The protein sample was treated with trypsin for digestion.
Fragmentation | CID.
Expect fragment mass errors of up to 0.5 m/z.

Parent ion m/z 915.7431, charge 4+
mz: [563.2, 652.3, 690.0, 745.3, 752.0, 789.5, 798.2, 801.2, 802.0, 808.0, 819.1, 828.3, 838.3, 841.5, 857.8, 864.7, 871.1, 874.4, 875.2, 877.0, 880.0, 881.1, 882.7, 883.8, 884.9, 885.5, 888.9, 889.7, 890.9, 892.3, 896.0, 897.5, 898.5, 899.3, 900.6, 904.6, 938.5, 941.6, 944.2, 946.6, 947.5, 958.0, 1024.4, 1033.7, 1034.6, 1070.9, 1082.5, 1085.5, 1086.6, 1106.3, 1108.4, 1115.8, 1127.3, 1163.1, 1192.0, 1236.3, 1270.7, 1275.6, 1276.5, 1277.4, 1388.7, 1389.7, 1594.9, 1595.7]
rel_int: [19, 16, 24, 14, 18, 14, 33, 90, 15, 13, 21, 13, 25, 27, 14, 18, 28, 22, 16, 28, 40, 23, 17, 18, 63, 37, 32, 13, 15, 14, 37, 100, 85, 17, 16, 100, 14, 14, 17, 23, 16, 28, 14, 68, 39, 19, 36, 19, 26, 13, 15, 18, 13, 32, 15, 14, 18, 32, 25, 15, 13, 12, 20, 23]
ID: SSPAPVLPFPPPMYLPVTPAPPPPSPAIQEVEAIR, 0.60; or another sequence or form, 0.40
Peak annotations:
652.3 b7
801.2 y15^2+
884.9 y17^2+
896.0 b17^2+
946.6 b18^2+
1033.7 y20^2+
1388.7 y13-H2O
1389.7 y13-H2O M+1
1594.9 b15
1595.7 b15 M+1